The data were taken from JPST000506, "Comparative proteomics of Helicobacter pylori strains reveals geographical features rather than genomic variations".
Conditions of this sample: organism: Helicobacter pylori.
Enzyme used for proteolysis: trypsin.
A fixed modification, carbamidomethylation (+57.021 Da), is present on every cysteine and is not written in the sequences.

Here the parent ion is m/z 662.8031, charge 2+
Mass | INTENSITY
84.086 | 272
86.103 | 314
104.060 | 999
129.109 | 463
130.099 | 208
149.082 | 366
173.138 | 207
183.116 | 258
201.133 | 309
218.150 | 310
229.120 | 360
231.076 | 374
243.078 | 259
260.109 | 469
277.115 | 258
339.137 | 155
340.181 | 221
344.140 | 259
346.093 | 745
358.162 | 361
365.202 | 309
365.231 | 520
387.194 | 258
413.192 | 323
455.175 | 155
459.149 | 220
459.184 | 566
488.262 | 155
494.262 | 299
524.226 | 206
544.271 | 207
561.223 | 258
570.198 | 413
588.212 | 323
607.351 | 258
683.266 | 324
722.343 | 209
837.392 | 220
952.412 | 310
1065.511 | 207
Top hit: MQLDDDLEFAK
Probability correct: 0.99
Alternative assignments: nothing close
Elemental formula: C57H89N13O21S
Calculated monoisotopic mass: 1323.6017 Da
Mass error: -7.6 ppm
Share of listed intensity explained: 34%
Bond coverage: 8 of 10
Marked peaks: 218.150 -> y(2) | 243.078 -> b(2)-NH3 | 260.109 -> b(2) | 344.140 -> int LDD | 346.093 -> int DDD | 358.162 -> int DLE | 365.231 -> y(3) | 494.262 -> y(4) | 607.351 -> y(5) | 722.343 -> y(6) | 837.392 -> y(7) | 952.412 -> y(8) | 1065.511 -> y(9)